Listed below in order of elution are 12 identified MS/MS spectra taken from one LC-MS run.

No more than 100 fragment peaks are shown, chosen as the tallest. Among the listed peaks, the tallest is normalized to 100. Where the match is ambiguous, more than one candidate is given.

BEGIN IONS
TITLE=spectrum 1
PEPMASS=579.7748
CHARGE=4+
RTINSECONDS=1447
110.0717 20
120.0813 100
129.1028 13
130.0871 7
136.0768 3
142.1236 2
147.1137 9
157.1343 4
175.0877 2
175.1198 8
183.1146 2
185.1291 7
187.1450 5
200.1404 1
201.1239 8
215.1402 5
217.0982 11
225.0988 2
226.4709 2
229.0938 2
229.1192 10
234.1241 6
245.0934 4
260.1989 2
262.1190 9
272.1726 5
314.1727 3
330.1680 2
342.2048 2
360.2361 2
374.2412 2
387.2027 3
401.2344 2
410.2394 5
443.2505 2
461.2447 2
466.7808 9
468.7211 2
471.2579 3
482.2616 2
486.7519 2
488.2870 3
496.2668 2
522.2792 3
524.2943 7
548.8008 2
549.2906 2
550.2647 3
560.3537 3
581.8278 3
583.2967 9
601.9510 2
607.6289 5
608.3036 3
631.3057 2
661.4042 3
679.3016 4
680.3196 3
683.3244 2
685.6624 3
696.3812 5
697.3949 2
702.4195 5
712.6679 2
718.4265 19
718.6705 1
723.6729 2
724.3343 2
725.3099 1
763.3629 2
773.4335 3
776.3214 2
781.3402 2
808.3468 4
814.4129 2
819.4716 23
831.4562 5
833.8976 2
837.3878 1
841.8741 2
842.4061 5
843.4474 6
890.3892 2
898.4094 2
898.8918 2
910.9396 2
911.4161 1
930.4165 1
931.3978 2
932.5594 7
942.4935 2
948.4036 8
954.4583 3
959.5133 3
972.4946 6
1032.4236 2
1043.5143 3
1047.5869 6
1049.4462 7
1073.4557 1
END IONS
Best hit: FNFSHGTHEYHQETLNNLK
Est. probability: 0.99
Modified residues: none | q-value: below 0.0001
Identified fragments: 110.0717: Imm-H; 120.0813: Imm-F; 129.1028: y1-18; 130.0871: y1-17; 136.0768: Imm-Y; 147.1137: y1; 187.1450: int(TL-28); 215.1402: int(TL); 225.0988: int(SH); 229.0938: int(NN); 234.1241: a2; 245.0934: b2-17; 260.1989: y2; 262.1190: b2; 374.2412: y3; 471.2579: y4-17; 488.2870: y4; 548.8008: y9^2+; 607.6289: y15^3+; 679.3016: b11^2+; 685.6624: y17^3+; 702.4195: y6; 723.6729: y18^3+; 763.3629: y12^2+; 831.4562: y7; 833.8976: y14-17^2+; 842.4061: y14^2+; 910.9396: y15^2+; 942.4935: y8-17; 954.4583: y16^2+; 959.5133: y8

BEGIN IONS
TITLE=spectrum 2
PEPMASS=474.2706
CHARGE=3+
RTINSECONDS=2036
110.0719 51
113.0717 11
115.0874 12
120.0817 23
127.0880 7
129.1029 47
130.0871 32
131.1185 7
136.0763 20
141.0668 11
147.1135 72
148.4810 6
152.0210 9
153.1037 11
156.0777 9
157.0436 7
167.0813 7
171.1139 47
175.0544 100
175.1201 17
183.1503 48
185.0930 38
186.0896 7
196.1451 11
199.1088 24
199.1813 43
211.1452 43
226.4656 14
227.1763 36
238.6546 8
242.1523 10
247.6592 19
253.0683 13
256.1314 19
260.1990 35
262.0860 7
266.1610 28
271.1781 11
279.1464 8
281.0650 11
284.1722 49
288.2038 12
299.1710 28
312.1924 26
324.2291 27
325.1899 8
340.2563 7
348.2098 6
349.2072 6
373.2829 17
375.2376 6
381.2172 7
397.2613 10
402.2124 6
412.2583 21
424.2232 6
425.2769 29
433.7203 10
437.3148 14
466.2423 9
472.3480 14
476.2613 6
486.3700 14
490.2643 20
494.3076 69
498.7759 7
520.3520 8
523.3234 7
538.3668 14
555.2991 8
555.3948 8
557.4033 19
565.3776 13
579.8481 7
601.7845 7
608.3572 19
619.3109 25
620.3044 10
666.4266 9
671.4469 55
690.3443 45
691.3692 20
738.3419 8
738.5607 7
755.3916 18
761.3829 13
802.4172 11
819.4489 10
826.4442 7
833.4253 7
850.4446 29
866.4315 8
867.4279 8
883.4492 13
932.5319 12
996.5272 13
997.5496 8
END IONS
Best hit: TPLLLQM[+15.9949]NPIHK
Est. probability: 0.99
Modified residues: oxidation on M7 | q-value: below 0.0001
Identified fragments: 110.0719: Imm-H; 129.1029: y1-18; 130.0871: y1-17; 147.1135: y1; 171.1139: a2; 199.1088: b2; 247.6592: y4^2+; 266.1610: y2-18; 284.1722: y2; 312.1924: b3; 324.2291: int(PLL); 325.1899: int(NPI); 397.2613: y3; 425.2769: b4; 433.7203: y7-17^2+; 437.3148: int(PLLL); 490.2643: y8-17^2+; 494.3076: y4; 498.7759: y8^2+; 520.3520: b5-18; 538.3668: b5; 565.3776: int(PLLLQ); 608.3572: y5; 666.4266: b6; 755.3916: y6; 819.4489: y7-64; 866.4315: y7-17; 867.4279: y7-17 isotope; 883.4492: y7; 932.5319: y8-64; 996.5272: y8

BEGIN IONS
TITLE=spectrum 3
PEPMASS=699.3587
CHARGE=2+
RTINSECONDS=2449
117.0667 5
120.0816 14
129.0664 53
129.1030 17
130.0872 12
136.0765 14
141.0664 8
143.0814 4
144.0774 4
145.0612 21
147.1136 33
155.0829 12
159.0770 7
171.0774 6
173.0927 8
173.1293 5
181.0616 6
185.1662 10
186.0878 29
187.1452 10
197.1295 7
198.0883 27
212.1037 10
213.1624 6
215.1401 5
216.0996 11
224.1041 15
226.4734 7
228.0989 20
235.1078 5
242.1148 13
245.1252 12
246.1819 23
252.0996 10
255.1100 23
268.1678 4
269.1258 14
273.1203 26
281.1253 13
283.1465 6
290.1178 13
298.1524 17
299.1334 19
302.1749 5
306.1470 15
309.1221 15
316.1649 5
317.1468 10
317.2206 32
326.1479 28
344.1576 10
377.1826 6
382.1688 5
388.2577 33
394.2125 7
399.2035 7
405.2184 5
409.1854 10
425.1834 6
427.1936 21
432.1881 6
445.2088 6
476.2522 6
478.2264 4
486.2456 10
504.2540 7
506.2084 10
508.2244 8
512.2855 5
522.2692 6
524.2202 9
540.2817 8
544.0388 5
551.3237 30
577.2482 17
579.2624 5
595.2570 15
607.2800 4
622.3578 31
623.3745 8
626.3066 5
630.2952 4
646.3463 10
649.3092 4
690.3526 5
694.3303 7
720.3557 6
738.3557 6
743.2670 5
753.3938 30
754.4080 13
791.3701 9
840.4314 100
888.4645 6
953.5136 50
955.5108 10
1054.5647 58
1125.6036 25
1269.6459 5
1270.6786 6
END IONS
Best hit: GAGSATLSMAYAAVK
Est. probability: 0.99
Modified residues: none | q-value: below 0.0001
Identified fragments: 117.0667: int(GS-28); 129.0664: b2; 129.1030: y1-18; 130.0872: y1-17; 136.0765: Imm-Y; 141.0664: int(SA-18); 143.0814: int(AA); 145.0612: int(GS); 147.1136: y1; 155.0829: int(AT-18); 159.0770: int(SA); 173.0927: int(AT); 186.0878: b3; 187.1452: int(TL-28); 197.1295: int(TL-18); 198.0883: int(AGS-18); 215.1401: int(TL); 216.0996: int(AGS); 235.1078: int(AY); 245.1252: a4; 246.1819: y2; 255.1100: b4-18; 273.1203: b4; 290.1178: int(SMA); 302.1749: int(TLS); 306.1470: int(AYA); 316.1649: a5; 317.1468: int(GSAT); 317.2206: y3; 326.1479: b5-18; 344.1576: b5; 377.1826: int(AYAA); 388.2577: y4; 427.1936: b6-18; 445.2088: b6; 540.2817: b7-18; 551.3237: y5; 622.3578: y6; 690.3526: parent-18^2+; 753.3938: y7; 840.4314: y8; 953.5136: y9; 1054.5647: y10; 1125.6036: y11; 1269.6459: y13

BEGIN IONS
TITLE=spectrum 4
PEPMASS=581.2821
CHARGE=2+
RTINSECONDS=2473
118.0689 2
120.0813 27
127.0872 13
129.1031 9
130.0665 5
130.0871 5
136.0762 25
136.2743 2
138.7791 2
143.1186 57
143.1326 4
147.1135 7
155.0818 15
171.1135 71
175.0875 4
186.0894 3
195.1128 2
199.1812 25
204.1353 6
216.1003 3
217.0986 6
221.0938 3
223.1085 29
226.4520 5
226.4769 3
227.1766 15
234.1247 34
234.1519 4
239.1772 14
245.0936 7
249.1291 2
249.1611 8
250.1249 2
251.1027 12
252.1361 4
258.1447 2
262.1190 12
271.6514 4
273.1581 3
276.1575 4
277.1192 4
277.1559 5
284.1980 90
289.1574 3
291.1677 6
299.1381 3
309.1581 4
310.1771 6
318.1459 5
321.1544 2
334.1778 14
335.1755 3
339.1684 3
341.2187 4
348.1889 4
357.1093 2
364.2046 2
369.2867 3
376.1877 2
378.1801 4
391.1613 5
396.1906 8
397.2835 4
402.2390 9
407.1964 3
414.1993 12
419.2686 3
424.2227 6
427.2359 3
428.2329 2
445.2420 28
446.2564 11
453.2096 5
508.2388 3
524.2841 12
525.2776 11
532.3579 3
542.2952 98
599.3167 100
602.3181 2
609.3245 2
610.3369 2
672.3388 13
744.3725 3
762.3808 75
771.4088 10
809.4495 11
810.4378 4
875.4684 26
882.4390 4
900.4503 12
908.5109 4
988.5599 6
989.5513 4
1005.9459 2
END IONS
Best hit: NFEVFTNYK
Est. probability: 0.99
Modified residues: none | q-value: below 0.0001
Identified fragments: 120.0813: Imm-F; 129.1031: y1-18; 130.0871: y1-17; 136.0762: Imm-Y; 147.1135: y1; 234.1247: a2; 245.0936: b2-17; 262.1190: b2; 310.1771: y2; 391.1613: b3; 407.1964: y3-17; 424.2227: y3; 508.2388: y4-17; 672.3388: y5; 771.4088: y6; 882.4390: y7-18; 900.4503: y7
Looks chimeric with: GILLYGPPGSGK (2+), giving 171.1135: b2; 204.1353: y2; 284.1980: b3; 291.1677: y3; 348.1889: y4; 397.2835: b4; 445.2420: y5; 542.2952: y6; 599.3167: y7; 762.3808: y8; 875.4684: y9

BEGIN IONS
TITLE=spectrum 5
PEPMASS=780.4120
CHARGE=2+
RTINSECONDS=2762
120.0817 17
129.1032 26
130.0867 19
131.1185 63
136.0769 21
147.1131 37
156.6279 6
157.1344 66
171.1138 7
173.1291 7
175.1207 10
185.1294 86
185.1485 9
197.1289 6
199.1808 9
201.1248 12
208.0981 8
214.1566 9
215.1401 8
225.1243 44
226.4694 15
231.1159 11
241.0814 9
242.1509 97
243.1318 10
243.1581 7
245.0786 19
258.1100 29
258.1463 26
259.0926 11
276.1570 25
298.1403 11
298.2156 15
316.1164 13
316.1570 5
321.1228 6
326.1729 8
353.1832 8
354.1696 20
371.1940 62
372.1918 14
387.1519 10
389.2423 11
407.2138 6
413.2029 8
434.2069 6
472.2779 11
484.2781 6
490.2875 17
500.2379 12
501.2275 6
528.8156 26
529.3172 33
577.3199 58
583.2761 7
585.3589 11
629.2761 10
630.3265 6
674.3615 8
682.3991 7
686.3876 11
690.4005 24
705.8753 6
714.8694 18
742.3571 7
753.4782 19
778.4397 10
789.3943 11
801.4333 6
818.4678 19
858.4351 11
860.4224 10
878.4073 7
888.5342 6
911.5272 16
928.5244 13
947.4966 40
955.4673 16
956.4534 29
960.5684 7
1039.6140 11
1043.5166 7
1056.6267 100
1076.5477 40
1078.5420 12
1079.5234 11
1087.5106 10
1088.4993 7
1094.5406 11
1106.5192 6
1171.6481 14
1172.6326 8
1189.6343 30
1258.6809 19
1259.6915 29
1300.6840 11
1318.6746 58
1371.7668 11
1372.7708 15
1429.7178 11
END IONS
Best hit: IQELEEQISTLEK
Est. probability: 0.99
Modified residues: none | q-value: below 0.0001
Identified fragments: 129.1032: y1-18; 130.0867: y1-17; 147.1131: y1; 214.1566: a2; 225.1243: b2-17; 242.1509: b2; 258.1463: y2-18; 276.1570: y2; 353.1832: b3-18; 354.1696: b3-17; 371.1940: b3; 387.1519: int(EEQ); 389.2423: y3; 472.2779: y4-18; 484.2781: b4; 490.2875: y4; 500.2379: int(QELE); 577.3199: y5; 690.4005: y6; 714.8694: y12-18^2+; 742.3571: b6; 801.4333: y7-17; 818.4678: y7; 947.4966: y8; 1076.5477: y9; 1189.6343: y10; 1318.6746: y11; 1429.7178: y12-17

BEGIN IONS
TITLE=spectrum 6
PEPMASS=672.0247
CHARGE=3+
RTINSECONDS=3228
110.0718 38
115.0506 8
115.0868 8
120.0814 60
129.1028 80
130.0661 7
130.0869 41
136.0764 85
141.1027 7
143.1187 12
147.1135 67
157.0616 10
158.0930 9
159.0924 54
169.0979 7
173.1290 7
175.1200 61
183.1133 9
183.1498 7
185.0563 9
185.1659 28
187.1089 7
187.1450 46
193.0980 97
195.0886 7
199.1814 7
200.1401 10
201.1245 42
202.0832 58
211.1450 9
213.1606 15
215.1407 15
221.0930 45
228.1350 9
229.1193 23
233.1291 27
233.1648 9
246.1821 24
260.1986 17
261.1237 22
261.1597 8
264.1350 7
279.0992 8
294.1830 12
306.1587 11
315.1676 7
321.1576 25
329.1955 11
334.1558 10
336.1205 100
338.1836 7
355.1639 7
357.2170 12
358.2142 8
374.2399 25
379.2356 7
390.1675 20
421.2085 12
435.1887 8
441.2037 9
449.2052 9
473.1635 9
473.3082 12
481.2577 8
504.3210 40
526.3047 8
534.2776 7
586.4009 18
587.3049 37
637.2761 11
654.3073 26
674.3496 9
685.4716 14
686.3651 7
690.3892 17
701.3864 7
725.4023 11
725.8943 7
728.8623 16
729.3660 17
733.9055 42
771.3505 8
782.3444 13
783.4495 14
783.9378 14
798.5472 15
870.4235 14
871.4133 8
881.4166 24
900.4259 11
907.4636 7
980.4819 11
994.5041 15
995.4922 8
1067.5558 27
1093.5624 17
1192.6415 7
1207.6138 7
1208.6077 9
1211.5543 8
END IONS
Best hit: GYDIVSGGTDNHLVLVNLK
Est. probability: 0.99
Modified residues: none | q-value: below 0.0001
Identified fragments: 110.0718: Imm-H; 129.1028: y1-18; 130.0869: y1-17; 136.0764: Imm-Y; 147.1135: y1; 193.0980: a2; 202.0832: int(SGG); 221.0930: b2; 260.1986: y2; 336.1205: b3; 357.2170: y3-17; 374.2399: y3; 421.2085: a4; 449.2052: b4; 473.3082: y4; 586.4009: y5; 685.4716: y6; 690.3892: y13^2+; 733.9055: y14^2+; 798.5472: y7

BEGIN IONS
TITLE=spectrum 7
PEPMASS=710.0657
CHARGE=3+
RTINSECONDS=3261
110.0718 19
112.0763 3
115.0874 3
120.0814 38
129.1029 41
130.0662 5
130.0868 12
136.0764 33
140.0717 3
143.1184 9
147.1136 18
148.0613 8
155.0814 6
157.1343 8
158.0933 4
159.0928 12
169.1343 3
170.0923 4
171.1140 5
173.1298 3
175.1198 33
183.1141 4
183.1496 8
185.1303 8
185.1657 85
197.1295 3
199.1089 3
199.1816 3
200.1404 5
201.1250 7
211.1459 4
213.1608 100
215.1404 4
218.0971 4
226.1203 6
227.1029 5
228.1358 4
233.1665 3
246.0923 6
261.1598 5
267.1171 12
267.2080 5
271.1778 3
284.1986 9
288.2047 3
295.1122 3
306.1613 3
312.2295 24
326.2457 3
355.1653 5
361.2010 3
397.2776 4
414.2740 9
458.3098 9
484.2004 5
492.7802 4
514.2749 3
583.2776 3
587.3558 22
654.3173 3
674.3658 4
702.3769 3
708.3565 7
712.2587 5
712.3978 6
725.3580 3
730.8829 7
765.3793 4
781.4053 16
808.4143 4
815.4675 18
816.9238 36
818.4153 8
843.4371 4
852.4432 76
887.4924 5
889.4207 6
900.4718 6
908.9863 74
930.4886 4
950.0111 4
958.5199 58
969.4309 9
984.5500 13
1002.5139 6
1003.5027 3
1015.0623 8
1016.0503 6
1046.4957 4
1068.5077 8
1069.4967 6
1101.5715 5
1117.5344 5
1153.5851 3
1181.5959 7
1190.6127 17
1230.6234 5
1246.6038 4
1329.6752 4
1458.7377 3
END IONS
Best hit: VLVLAATNRPYDLDEAVIR
Est. probability: 0.99
Modified residues: none | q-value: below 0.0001
Identified fragments: 136.0764: Imm-Y; 143.1184: int(AV-28); 157.1343: int(LA-28); 158.0933: y1-17; 171.1140: int(AV); 175.1198: y1; 185.1303: int(LA); 185.1657: a2; 213.1608: b2; 271.1778: y2-17; 284.1986: int(VLA); 288.2047: y2; 312.2295: b3; 326.2457: int(LVL); 458.3098: y4; 587.3558: y5; 702.3769: y6; 730.8829: y12^2+; 781.4053: y13^2+; 808.4143: y14-17^2+; 815.4675: y7; 816.9238: y14^2+; 843.4371: y15-18^2+; 852.4432: y15^2+; 900.4718: y16-17^2+; 908.9863: y16^2+; 930.4886: y8; 950.0111: y17-17^2+; 958.5199: y17^2+; 1015.0623: y18^2+; 1190.6127: y10; 1329.6752: y11-17

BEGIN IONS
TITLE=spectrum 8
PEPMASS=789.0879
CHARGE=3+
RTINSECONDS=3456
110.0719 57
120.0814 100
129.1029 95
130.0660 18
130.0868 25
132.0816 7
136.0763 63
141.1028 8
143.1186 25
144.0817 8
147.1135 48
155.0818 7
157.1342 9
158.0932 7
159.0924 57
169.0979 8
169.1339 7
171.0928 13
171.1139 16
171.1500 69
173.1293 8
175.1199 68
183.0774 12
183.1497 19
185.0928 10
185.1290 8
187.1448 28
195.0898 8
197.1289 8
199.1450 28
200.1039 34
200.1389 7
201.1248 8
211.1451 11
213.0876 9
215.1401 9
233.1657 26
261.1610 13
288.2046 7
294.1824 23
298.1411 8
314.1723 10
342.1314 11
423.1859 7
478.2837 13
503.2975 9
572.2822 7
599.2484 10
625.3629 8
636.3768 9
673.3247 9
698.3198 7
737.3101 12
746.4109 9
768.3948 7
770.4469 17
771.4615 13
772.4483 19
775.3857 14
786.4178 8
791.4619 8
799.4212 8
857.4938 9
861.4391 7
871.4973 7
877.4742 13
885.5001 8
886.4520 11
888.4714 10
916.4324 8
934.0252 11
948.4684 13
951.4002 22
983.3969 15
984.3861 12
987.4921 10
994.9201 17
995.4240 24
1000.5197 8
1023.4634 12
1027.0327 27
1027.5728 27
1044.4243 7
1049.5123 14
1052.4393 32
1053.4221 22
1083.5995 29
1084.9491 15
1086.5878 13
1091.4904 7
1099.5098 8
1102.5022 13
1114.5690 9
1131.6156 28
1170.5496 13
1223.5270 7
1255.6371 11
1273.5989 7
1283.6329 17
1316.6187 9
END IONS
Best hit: AQLGEIFELDRATLKSDGVFR
Est. probability: 0.90
Modified residues: none | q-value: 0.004
Identified fragments: 120.0814: Imm-F; 158.0932: y1-17; 175.1199: y1; 183.0774: b2-17; 200.1039: b2; 478.2837: y4; 625.3629: y11^2+; 877.4742: y15^2+; 888.4714: b8; 934.0252: y16^2+; 1027.0327: y18^2+; 1083.5995: y19^2+; 1099.5098: b10-17; 1255.6371: b11-17

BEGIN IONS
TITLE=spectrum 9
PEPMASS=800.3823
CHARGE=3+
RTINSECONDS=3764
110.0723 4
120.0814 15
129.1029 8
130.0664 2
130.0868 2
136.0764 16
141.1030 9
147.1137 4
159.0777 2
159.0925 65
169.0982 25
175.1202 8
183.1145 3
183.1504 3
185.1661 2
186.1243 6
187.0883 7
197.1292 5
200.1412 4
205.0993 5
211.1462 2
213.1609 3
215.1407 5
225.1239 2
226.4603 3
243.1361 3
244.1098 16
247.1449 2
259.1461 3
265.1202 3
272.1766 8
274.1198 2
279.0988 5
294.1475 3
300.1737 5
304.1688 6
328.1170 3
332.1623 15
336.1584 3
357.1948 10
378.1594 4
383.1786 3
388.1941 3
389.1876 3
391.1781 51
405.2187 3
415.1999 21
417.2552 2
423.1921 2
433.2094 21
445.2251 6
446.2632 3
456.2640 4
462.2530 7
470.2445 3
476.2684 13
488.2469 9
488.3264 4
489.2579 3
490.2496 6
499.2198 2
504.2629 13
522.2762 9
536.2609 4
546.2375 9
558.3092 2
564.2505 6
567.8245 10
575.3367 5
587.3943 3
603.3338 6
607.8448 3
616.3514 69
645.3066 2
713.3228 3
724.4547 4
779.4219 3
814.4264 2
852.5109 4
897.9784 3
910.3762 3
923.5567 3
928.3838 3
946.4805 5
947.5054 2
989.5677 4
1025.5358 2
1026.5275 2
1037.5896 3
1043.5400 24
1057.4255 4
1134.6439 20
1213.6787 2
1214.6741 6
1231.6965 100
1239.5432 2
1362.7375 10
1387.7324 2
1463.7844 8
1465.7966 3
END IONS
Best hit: TGYTGEDGFEISVPSENAVDLAK
Est. probability: 0.90
Modified residues: none | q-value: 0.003
Identified fragments: 120.0814: Imm-F; 129.1029: y1-18; 130.0868: y1-17; 136.0764: Imm-Y; 147.1137: y1; 159.0777: b2; 200.1412: y2-18; 294.1475: a3; 300.1737: y6-17^2+; 357.1948: y7-17^2+; 423.1921: b4; 446.2632: y4; 522.2762: y10^2+; 910.3762: b9-18; 928.3838: b9; 946.4805: y9; 1025.5358: y10-18; 1026.5275: y10-17; 1043.5400: y10; 1057.4255: b10; 1239.5432: b12-18

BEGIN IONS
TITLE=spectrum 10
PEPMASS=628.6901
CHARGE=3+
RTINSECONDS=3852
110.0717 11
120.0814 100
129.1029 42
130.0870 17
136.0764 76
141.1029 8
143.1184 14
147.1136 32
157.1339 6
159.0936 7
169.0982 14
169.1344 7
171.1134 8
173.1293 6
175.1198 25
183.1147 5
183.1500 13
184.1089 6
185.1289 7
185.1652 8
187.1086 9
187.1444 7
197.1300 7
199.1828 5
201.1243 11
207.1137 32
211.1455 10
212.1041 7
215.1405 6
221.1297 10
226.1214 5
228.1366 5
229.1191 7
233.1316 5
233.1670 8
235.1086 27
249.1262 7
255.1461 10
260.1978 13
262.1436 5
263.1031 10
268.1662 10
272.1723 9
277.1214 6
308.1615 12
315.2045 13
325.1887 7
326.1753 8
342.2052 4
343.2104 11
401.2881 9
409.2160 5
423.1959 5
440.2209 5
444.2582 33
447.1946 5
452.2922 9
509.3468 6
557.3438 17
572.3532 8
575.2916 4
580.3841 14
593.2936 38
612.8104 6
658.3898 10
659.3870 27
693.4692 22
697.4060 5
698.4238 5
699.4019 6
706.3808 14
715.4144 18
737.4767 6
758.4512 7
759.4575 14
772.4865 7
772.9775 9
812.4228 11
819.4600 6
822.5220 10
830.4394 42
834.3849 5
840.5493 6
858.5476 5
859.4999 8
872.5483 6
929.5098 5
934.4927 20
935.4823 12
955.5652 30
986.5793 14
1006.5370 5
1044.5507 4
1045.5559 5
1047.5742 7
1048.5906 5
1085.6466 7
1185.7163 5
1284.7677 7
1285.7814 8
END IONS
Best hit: KPGLIALFDVDGTLTAPR
Est. probability: 0.99
Modified residues: none | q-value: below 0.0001
Identified fragments: 120.0814: Imm-F; 175.1198: y1; 255.1461: y2-17; 268.1662: int(PGL); 272.1723: y2; 343.2104: y3; 444.2582: y4; 452.2922: int(PGLIA); 509.3468: b5; 557.3438: y5; 580.3841: b6; 658.3898: y6; 693.4692: b7; 697.4060: y7-18; 715.4144: y7; 812.4228: y8-18; 822.5220: b8-18; 830.4394: y8; 929.5098: y9; 955.5652: b9

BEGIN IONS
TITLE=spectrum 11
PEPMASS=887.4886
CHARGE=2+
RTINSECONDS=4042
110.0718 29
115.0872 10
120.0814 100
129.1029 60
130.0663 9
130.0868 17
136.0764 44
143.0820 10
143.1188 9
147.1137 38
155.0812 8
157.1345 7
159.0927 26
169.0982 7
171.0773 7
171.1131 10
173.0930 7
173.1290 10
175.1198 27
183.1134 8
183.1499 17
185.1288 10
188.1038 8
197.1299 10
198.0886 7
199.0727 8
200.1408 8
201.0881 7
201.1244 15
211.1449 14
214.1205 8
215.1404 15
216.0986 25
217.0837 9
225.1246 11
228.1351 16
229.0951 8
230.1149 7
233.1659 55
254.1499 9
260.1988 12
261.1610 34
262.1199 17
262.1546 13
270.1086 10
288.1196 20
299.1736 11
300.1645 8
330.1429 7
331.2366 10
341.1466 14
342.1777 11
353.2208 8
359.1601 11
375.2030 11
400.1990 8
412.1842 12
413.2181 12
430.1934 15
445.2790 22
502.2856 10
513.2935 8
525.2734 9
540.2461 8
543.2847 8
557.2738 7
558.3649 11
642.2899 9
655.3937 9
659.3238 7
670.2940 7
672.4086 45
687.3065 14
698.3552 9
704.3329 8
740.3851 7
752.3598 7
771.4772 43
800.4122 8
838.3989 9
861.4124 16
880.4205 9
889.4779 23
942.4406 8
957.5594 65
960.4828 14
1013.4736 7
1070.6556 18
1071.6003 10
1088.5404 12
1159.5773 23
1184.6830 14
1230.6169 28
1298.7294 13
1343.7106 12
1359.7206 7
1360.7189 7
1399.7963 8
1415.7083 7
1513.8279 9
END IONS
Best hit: IFNTNNLWVNLNAIK
Est. probability: 0.99
Modified residues: none | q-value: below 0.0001
Identified fragments: 120.0814: Imm-F; 129.1029: y1-18; 130.0868: y1-17; 147.1137: y1; 159.0927: Imm-W; 233.1659: a2; 260.1988: y2; 261.1610: b2; 299.1736: int(LNA); 330.1429: int(NTN); 331.2366: y3; 342.1777: int(NNL); 375.2030: b3; 400.1990: int(WVN); 413.2181: int(NLNA); 445.2790: y4; 558.3649: y5; 672.4086: y6; 687.3065: b6-17; 704.3329: b6; 771.4772: y7; 957.5594: y8; 1184.6830: y10; 1298.7294: y11; 1513.8279: y13

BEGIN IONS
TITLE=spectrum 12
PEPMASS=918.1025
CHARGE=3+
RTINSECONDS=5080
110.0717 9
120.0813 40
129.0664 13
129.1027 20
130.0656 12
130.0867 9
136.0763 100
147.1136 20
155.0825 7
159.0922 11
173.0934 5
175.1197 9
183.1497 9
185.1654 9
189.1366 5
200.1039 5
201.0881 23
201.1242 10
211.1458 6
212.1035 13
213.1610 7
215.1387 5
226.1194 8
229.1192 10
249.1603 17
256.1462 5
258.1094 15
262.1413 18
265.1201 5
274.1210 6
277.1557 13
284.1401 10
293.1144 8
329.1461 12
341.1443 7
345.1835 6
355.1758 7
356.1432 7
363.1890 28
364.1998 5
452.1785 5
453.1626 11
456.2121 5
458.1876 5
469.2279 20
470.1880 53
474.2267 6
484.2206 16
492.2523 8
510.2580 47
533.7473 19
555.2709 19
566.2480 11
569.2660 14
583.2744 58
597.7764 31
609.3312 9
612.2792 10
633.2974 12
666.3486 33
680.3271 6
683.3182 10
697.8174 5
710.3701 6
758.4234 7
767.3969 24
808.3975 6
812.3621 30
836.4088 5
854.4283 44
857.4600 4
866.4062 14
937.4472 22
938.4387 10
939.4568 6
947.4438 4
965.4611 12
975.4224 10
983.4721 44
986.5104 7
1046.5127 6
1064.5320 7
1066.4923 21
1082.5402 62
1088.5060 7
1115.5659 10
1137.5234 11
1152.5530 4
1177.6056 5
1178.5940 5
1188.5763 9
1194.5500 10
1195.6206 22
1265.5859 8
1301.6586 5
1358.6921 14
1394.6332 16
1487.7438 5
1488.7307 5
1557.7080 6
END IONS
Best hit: NPEEIPWAEAGAEYIVESTGVFTDK
Est. probability: 0.98
Modified residues: none | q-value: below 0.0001
Identified fragments: 120.0813: Imm-F; 129.0664: int(AG); 129.1027: y1-18; 130.0867: y1-17; 136.0763: Imm-Y; 147.1136: y1; 159.0922: Imm-W; 173.0934: y3-18^2+; 183.1497: int(IP-28); 185.1654: int(IV-28); 200.1039: int(AGA); 201.0881: int(AE); 201.1242: int(VE-28); 211.1458: int(IP); 212.1035: b2; 213.1610: int(IV); 229.1192: int(VE); 249.1603: int(YI-28); 256.1462: int(PW-28); 258.1094: int(EAG); 262.1413: y2; 265.1201: int(EY-28); 277.1557: int(YI); 284.1401: int(PW); 293.1144: int(EY); 329.1461: int(AEAG); 341.1443: b3; 345.1835: y3-18; 355.1758: int(PWA); 363.1890: y3; 452.1785: b4-18; 453.1626: b4-17; 469.2279: int(PEEI); 470.1880: b4; 484.2206: int(PWAE); 492.2523: y4-18; 510.2580: y4; 566.2480: b5-17; 583.2744: b5; 609.3312: y5; 612.2792: int(PWAEAG); 666.3486: y6; 680.3271: b6; 767.3969: y7; 808.3975: y15^2+; 836.4088: y8-18; 854.4283: y8; 866.4062: b7; 937.4472: b8; 965.4611: y9-18; 983.4721: y9; 1064.5320: y10-18; 1066.4923: b9; 1082.5402: y10; 1137.5234: b10; 1177.6056: y11-18; 1178.5940: y11-17; 1194.5500: b11; 1195.6206: y11; 1265.5859: b12; 1358.6921: y12; 1394.6332: b13; 1487.7438: y13; 1557.7080: b14

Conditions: Protein digestion was performed with trypsin. Tandem mass spectra were obtained by HCD.